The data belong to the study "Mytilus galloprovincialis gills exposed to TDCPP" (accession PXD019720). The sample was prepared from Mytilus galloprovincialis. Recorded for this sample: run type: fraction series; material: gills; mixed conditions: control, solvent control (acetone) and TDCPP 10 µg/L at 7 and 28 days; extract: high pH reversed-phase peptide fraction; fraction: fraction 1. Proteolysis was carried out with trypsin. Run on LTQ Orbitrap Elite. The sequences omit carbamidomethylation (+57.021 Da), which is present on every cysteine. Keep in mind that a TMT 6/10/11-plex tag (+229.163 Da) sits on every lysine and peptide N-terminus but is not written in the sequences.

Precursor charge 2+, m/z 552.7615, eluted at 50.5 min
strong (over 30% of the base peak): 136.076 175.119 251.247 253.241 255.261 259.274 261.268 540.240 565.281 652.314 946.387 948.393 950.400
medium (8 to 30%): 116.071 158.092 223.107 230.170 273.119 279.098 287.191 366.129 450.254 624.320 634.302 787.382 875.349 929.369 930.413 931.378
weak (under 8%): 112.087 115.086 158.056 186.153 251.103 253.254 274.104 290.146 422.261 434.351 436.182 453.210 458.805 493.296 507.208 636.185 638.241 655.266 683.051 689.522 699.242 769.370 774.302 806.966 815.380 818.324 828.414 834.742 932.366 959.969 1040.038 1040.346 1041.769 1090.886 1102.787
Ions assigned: y(1) 175.119, y(2) 290.146, y(3) 453.210, y(4) 540.240, y(5) 655.266, y(6) 818.324, b(1) 287.191, b(2) 450.254, b(3) 565.281, b(4) 652.314, b(5) 815.380, y(1)-NH3 158.092, y(2)-NH3 273.119, y(3)-NH3 436.182, y(5)-NH3 638.241, b(4)-H2O 634.302, a(2) 422.261, a(4) 624.320, a(5) 787.382, int. YDS 366.129, immonium R-NH3 112.087, immonium Y 136.076, intact tag 230.170
Best hit: GYDSYDR - almost certain, 99%
Elemental formula: C45[13C]4H70N11[15N]O17
Bonds covered: 6 of 6
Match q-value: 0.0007